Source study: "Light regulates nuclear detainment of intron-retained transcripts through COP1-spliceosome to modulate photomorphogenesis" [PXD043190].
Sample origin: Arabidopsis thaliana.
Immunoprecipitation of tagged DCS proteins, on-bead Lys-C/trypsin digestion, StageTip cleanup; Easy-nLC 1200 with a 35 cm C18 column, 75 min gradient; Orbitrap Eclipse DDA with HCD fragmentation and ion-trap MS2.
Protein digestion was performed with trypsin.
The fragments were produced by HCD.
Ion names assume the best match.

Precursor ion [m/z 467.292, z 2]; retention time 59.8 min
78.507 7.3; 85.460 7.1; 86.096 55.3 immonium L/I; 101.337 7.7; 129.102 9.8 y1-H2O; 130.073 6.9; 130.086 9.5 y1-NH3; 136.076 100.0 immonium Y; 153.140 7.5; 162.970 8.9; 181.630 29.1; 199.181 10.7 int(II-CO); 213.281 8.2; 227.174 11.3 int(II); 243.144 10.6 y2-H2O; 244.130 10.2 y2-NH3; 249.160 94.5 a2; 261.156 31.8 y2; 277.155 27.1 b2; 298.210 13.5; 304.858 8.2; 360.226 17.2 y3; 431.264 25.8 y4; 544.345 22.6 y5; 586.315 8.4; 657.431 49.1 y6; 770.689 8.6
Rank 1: YIILAVNK [firm, 99%]
Elemental formula: C45H76N10O11 | Matched intensity: 80% | Backbone bonds with an ion: 5 of 7 | Precursor neutral mass: 932.569 Da